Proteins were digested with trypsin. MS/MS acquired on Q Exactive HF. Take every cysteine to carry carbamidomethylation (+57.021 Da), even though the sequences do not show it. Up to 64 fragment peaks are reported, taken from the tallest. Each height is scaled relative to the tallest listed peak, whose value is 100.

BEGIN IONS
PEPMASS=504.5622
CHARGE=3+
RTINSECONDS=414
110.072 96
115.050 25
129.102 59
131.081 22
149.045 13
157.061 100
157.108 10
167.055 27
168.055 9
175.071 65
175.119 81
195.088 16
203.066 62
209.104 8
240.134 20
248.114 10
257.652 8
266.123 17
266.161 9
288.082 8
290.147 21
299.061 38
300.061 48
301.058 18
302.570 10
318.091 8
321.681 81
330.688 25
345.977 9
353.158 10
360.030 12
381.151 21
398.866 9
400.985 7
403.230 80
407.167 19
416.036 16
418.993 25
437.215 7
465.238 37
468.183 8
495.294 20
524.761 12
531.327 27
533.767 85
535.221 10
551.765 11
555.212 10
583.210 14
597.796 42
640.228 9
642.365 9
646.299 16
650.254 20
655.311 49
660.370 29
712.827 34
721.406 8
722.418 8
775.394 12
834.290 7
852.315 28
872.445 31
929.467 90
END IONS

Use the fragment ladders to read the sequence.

For the precursor at m/z 504.5622 in charge state 3+, the neutral mass is 1510.665 Da.

Starting from water plus a proton (19.018), the y series reads from the C-terminus:
y1 175.119: +156.101 = R
y2 290.147: +115.028 = D
y3 403.230: +113.083 = L/I
y4 531.327: +128.097 = K
y5 660.370: +129.043 = E
y6 775.394: +115.024 = D
y7 872.445: +97.051 = P
y8 929.467: +57.022 = G
Step from the final y ion to the whole peptide (MH+): 582.21 = a gap (residues unknown)

b ions read from the N-terminal end; the starting point is a proton (1.007):
b2 203.066: +202.059 = tentatively A + M, or D + S, order unknown
b3 318.091: +115.025 = D
b? 583.210: +265.119 = tentatively H + Q, order unknown
b? 640.228: +57.018 = G
b? 852.315: +212.087 = tentatively D + P, order unknown

What the steps support is {202.059}D{265.119}GPDEKLDR; they leave the rest open. L stands for leucine or isoleucine, which have the same mass.

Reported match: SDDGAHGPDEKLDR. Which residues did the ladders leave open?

SD weighs 202.059, for the gap of 202.059.
GAH weighs 265.117, for the gap of 265.119.
Total: 1510.665 Da calculated, 1510.665 Da from the precursor.

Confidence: 0.99
Peak labels:
- y1, 175.119
- y2, 290.147
- y3, 403.230
- y4, 531.327
- y5, 660.370
- y5²⁺, 330.688
- y6, 775.394
- y7, 872.445
- y8, 929.467
- y8²⁺, 465.238
- y9²⁺, 533.767
- y11²⁺, 597.796
- y11³⁺, 398.866
- y12²⁺, 655.311
- y13²⁺, 712.827
- b2, 203.066
- b3, 318.091
- b6, 583.210
- b7, 640.228
- b9, 852.315
- y1-H2O, 157.108
- y4-NH3²⁺, 257.652
- y5-H2O²⁺, 321.681
- y9-H2O²⁺, 524.761
- y12-H2O²⁺, 646.299
- a2, 175.071
- a6, 555.212
- internal-HG, 195.088
- internal-AH, 209.104
- internal-GAH, 266.123
- internal-DDG, 288.082
- internal-DGAH, 381.151
- internal-HGPD, 407.167
- H immonium, 110.072